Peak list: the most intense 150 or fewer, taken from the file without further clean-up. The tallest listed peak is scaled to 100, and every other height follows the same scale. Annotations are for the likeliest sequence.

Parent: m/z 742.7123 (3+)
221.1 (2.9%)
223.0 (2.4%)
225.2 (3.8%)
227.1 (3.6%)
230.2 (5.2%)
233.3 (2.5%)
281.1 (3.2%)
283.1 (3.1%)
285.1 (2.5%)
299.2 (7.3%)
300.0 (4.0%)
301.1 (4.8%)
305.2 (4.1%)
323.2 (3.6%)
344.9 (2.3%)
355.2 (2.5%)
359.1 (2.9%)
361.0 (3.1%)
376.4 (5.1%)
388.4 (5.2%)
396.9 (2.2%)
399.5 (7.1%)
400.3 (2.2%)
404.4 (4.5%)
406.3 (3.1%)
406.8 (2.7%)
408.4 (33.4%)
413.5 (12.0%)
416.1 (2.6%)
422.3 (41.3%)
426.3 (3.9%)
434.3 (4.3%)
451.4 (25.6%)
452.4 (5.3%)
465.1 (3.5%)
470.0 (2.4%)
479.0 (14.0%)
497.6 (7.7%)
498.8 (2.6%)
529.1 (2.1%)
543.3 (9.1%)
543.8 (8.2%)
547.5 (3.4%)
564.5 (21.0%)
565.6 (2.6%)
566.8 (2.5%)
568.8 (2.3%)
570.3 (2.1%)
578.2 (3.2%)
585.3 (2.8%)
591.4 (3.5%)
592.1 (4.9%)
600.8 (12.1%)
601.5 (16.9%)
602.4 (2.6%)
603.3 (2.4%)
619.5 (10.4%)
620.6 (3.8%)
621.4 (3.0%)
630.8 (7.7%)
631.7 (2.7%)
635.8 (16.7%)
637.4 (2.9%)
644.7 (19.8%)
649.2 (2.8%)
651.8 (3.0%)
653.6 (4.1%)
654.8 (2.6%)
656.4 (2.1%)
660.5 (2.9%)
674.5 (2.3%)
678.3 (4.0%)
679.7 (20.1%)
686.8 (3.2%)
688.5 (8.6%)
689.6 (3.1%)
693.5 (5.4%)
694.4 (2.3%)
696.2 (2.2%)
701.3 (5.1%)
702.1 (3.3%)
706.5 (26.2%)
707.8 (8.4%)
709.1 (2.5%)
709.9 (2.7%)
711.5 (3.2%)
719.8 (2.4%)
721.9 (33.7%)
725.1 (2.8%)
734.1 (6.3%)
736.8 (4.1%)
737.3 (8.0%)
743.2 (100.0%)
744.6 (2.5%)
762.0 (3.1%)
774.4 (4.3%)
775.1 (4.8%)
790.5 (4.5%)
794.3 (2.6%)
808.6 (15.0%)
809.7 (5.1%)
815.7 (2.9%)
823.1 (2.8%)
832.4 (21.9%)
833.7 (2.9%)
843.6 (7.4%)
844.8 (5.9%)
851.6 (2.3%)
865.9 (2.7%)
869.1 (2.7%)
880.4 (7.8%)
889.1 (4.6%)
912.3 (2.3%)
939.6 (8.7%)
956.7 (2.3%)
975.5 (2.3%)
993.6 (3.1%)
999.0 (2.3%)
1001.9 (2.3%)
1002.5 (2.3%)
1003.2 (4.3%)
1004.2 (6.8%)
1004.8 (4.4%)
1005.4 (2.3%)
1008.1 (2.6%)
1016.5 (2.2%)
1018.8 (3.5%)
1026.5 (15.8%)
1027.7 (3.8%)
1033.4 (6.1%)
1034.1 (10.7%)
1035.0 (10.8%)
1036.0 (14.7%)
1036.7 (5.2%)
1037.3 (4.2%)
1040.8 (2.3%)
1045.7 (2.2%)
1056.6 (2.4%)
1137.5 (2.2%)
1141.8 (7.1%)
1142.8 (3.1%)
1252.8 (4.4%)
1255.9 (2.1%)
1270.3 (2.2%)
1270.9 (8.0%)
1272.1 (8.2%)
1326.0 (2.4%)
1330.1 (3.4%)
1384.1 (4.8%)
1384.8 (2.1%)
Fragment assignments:
m/z 451.4: y1
m/z 564.5: y2
m/z 808.6: y4
m/z 939.6: y5
m/z 1026.5: y6
m/z 635.8: y8++
m/z 434.3: b1
m/z 619.5: b3
m/z 706.5: b4
m/z 843.6: b5
m/z 422.3: b5++
m/z 956.7: b6
m/z 479.0: b6++
m/z 600.8: b8++
m/z 644.7: b9++
m/z 709.9: b10++
m/z 774.4: b11++
m/z 688.5: b4-H2O
m/z 591.4: a3
m/z 736.8: p-H2O+++
m/z 452.4: y1 iso1
m/z 565.6: y2 iso1
m/z 620.6: b3 iso1
m/z 689.6: b4-H2O iso1
m/z 809.7: y4 iso1
m/z 1027.7: y6 iso1
Sequences that fit:
1) [TMTpro]-EGQSHLEDSMEDLK[TMTpro] (confidence 99%)
Modified residues: a TMTpro tag on the N-terminus and a TMTpro tag on K14; Elemental formula: C81[13C]14H154N20[15N]4O34S; Calculated mass: 2225.1131 Da; Precursor mass error: +0.9 ppm; Bond coverage: 11 of 13; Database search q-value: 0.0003; Source protein: Transmembrane and coiled-coil domains protein 2 (Tmcc2, Q80W04); Protein positions: 525-538; Species: Mus musculus

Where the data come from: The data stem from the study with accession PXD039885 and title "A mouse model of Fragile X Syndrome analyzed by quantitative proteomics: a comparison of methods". The sample was prepared from Mus musculus. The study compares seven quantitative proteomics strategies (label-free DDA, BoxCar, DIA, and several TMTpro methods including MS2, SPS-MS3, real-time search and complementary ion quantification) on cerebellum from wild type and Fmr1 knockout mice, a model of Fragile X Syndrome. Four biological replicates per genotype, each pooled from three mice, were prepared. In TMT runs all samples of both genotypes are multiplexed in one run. The peptides come from proteins digested with trypsin. The fragmentation method was HCD, and the measurements were made on Orbitrap Eclipse. Fragment m/z values are accurate only to about 0.5.